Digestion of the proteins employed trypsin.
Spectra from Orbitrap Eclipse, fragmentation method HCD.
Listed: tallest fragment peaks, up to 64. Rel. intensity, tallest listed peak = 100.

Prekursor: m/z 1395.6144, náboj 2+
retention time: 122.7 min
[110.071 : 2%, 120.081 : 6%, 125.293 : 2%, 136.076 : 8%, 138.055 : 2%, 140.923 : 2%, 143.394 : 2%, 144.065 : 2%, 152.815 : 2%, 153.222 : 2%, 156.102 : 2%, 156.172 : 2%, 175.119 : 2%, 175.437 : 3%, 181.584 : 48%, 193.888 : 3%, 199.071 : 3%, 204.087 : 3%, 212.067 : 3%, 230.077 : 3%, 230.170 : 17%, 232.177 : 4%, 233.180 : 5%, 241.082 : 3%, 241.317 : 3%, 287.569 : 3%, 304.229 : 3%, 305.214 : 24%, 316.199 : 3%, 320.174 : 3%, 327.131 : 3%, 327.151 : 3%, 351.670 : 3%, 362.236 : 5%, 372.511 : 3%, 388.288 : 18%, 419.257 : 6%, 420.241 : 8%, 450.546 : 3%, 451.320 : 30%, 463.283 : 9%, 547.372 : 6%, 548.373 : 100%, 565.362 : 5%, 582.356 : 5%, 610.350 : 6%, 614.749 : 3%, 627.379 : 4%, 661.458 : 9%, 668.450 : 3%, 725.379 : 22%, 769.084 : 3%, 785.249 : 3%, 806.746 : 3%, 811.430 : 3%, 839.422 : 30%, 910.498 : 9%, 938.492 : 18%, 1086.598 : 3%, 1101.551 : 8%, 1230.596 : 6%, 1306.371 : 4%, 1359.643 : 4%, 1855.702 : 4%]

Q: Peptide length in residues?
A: Number of residues: 17.

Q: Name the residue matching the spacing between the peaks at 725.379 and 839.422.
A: Here the gap is 114.043, a match for asparagine (N) with its residue mass of 114.043.

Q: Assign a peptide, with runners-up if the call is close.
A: [TMTpro]-GTFDNVYEES[Phospho]C[Carbamidomethyl]ES[Phospho]FLPK[TMTpro]
Confidence: 99%

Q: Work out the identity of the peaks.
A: 451.320: y1 +K[TMTpro], 548.373: y2 +P, 661.458: y3 +L, 362.236: b1 +[TMTpro]-G, 463.283: b2 +T, 610.350: b3 +F, 725.379: b4 +D, 839.422: b5 +N, 938.492: b6 +V, 1101.551: b7 +Y, 1230.596: b8 +E, 1359.643: b9 +E, 582.356: a3, 811.430: a5, 910.498: a6, 230.077: int(DN), 120.081: imm F, 136.076: imm Y, 305.214: intact tag

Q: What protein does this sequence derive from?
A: Rhoptry protein (PF3D7_1229300, Q8I5C6), residues 934 to 950.

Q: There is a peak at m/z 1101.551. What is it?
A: For m/z 1101.551, the assignment is b7: the first 7 residues (GTFDNVY), charge 1+.